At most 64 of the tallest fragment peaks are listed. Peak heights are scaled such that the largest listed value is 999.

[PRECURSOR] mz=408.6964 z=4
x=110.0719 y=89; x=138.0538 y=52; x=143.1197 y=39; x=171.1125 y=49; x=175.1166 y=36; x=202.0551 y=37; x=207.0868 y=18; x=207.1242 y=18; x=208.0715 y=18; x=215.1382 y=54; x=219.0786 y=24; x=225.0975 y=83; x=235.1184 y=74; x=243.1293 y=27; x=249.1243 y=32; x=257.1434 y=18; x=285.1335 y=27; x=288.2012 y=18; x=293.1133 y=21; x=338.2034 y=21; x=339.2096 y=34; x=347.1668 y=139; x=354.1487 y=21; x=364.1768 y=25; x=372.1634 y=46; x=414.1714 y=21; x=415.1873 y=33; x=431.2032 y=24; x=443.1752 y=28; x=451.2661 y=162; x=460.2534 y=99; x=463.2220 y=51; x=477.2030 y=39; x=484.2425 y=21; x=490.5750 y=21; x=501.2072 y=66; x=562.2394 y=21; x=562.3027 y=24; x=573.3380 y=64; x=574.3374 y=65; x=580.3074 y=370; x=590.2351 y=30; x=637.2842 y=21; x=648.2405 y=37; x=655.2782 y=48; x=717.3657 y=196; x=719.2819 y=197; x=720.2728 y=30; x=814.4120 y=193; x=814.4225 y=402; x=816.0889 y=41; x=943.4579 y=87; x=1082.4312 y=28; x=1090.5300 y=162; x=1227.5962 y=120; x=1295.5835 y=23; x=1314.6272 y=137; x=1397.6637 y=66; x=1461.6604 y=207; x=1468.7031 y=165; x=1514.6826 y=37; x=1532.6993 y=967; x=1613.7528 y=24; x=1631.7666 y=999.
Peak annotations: 175.1166 (y1 +R), 288.2012 (y2 +I), 451.2661 (y3 +Y), 580.3074 (y4 +E), 717.3657 (y5 +H), 814.4225 (y6 +P), 943.4579 (y7 +E), 1090.5300 (y8 +F), 364.1768 (y8 3+), 1227.5962 (y9 +H), 1314.6272 (y10 +S), 1461.6604 (y11 +M[Oxidation]), 1532.6993 (y12 +A), 171.1125 (b2 +VA), 562.3027 (y4-H2O), 463.2220 (y7-H2O 2+), 1397.6637 (y11-CH4SO), 1468.7031 (y12-CH4SO), 1514.6826 (y12-H2O), 143.1197 (a2), 1631.7666 (parent), 207.0868 (SH-H2O internal), 207.1242 (PH-CO internal), 219.0786 (AM[Oxidation] internal), 225.0975 (SH internal), 235.1184 (PH internal), 285.1335 (HF internal), 293.1133 (EY internal), 372.1634 (SHF internal), 501.2072 (SHFE internal), 110.0719 (imm H)
Possible sequences:
#1 VAM[Oxidation]SHFEPHEYIR | 99%
Formula: C73H106N20O21S
Error: +0.2 ppm
Explained intensity: 75%

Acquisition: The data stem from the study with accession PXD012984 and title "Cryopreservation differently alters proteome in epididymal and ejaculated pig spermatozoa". The specimen is from Sus scrofa domesticus. Sperm pellets extracted in urea/thiourea/CHAPS buffer, cleaned by 1D SDS-PAGE, in-gel trypsin digestion; nanoLC C18 180 min gradient on TripleTOF 5600, data-dependent acquisition for the spectral library and SWATH for quantification. Sample details: material: spermatozoa. Protease for the digest: trypsin. Acquisition was done on TripleTOF 5600.